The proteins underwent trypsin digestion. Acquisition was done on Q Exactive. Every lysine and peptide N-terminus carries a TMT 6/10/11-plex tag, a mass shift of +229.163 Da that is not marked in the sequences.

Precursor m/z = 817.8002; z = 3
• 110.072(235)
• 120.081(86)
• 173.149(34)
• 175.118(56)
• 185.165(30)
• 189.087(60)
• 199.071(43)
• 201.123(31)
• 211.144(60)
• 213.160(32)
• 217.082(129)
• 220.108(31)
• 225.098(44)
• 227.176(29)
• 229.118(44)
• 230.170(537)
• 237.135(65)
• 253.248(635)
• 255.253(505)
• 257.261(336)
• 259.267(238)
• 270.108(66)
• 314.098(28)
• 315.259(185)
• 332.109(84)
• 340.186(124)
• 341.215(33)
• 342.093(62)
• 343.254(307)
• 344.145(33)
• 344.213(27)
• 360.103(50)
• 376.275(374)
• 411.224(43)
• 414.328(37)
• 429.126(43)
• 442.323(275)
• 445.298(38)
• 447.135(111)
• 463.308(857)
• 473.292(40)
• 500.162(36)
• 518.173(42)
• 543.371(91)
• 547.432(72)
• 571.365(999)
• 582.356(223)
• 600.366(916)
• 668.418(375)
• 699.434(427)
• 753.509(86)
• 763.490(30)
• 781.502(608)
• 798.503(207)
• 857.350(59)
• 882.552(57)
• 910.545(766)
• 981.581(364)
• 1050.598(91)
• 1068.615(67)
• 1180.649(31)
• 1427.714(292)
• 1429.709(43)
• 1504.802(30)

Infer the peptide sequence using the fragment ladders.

For precursor m/z 817.8002 and charge 3+: neutral mass 2450.379 Da.

The y ladder begins at 19.018 (water plus a proton) and is read from the C-terminus:
y1 376.275: +357.257 = K(+229.16)
y2 463.308: +87.033 = S
y3 600.366: +137.058 = H
y4 699.434: +99.068 = V
y5 798.503: +99.069 = V
From the end of the y ladder to the whole peptide (MH+): 1652.88 = a gap, left open

With a proton (1.007) as the starting point, the b ladder from the N-terminus reads:
b1 343.254: +342.247 = L/I with the terminal +229.16
b2 442.323: +99.069 = V
b3 571.365: +129.042 = E
b4 668.418: +97.053 = P
b5 781.502: +113.084 = L/I
b6 910.545: +129.043 = E
b7 981.581: +71.036 = A
b8 1068.615: +87.034 = S
b? 1427.714: +359.099 = a gap, left open

b 1427.714 plus y 798.503 differs from the neutral mass plus two protons by 226.18 = possibly L/I + L/I

Together the steps give LVEPLEAS<359.099><226.18>VVHSK, with each open stretch written as its mass. Any L could be I.

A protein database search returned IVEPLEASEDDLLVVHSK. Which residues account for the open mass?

Gap 359.099 -> EDD (359.096)
Gap 226.18 -> LL (226.168)
The whole peptide comes to 2450.367 Da, against 2450.379 measured.

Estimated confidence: almost certain, 99%
Ion assignments: 110.072 is imm. H, 185.165 is LV-28 internal, 189.087 is SE-28 internal, 199.071 is SE-18 internal, 201.123 is VE-28 internal, 211.144 is PL internal, 213.160 is LV internal, 217.082 is SE internal, 225.098 is HS internal, 227.176 is LL internal, 229.118 is VE internal, 230.170 is cleaved tag, 237.135 is VH internal, 314.098 is SED-18 internal, 315.259 is a1, 332.109 is SED internal, 340.186 is EPL internal, 341.215 is y4-18^2, 342.093 is EDD-18 internal, 343.254 is b1, 344.145 is DDL internal, 360.103 is EDD internal, 376.275 is y1, 411.224 is PLEA internal, 414.328 is a2, 442.323 is b2, 445.298 is y2-18, 447.135 is SEDD internal, 463.308 is y2, 543.371 is a3, 571.365 is b3, 582.356 is y3-18, 600.366 is y3, 668.418 is b4, 699.434 is y4, 753.509 is a5, 763.490 is b5-18, 781.502 is b5, 798.503 is y5, 882.552 is a6, 910.545 is b6, 981.581 is b7, 1050.598 is b8-18, 1068.615 is b8, 1427.714 is b11